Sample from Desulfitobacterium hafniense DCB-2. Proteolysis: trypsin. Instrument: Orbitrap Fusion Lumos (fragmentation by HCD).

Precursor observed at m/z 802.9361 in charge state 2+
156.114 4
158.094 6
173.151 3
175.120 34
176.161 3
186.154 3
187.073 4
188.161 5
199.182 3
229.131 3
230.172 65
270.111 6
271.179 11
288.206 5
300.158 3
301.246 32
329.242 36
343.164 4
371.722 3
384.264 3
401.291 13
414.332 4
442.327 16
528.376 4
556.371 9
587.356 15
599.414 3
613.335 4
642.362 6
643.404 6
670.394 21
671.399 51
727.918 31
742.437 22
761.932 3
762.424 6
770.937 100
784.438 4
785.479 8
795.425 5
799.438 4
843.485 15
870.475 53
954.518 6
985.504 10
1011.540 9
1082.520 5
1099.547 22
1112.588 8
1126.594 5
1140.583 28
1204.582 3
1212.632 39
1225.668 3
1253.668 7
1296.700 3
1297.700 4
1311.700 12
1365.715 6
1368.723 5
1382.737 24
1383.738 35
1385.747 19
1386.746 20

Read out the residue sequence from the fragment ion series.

Precursor at m/z 802.9361 and 2+, hence neutral mass 1603.858 Da.

y series, read from the C-terminus, beginning at water plus a proton (19.018):
y1 175.120: +156.102 = R
y2 288.206: +113.086 = L/I
y3 401.291: +113.085 = L/I
y(n) 587.356: +186.065 = a gap (could be W, or A + D, or E + G, in either order)
Remainder from the last y ion to MH+: 1017.51 = a stretch that the mass alone does not identify

b ladder, read from the N-terminal end, beginning with a proton (1.007):
b1 329.242: +328.235 = V with the terminal +229.16
b2 442.327: +113.085 = L/I
b3 556.371: +114.044 = N
b4 671.399: +115.028 = D
b5 742.437: +71.038 = A
b(n) 1204.582: +462.145 = a stretch that the mass alone does not identify
Last b ion to MH+ minus water: 382.27 = a stretch that the mass alone does not identify

Joining the ladders at b 742.437 and y 587.356: 276.08 = a gap (could be E + M(+15.99), in either order)

Combined: [TMT6plex]-VLNDA<276.08><186.065>LLR. These steps give only the mass of each gap. L stands for leucine or isoleucine, which have the same mass.

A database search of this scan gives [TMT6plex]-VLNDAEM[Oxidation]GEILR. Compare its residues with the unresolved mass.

- EM[Oxidation]: calculated 276.078, observed 276.08
- GE: calculated 186.064, observed 186.065
Its calculated mass is 1603.844 Da, and the precursor gives 1603.858.

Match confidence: confident
What each peak is: {"158.094": "y(1)-NH3", "175.120": "y(1)", "230.172": "whole tag", "271.179": "y(2)-NH3", "288.206": "y(2)", "300.158": "internal GEI", "301.246": "a(1)", "329.242": "b(1)", "343.164": "internal LND", "384.264": "y(3)-NH3", "401.291": "y(3)", "414.332": "a(2)", "442.327": "b(2)", "528.376": "a(3)", "556.371": "b(3)", "587.356": "y(5)", "643.404": "a(4)", "670.394": "y(6)-CH4SO", "671.399": "b(4)", "742.437": "b(5)", "770.937": "parent-CH4SO 2+", "799.438": "y(7)-CH4SO", "870.475": "y(8)-CH4SO", "954.518": "b(7)-CH4SO", "985.504": "y(9)-CH4SO", "1011.540": "b(8)-CH4SO", "1099.547": "y(10)-CH4SO", "1140.583": "b(9)-CH4SO", "1204.582": "b(9)", "1212.632": "y(11)-CH4SO", "1253.668": "b(10)-CH4SO"}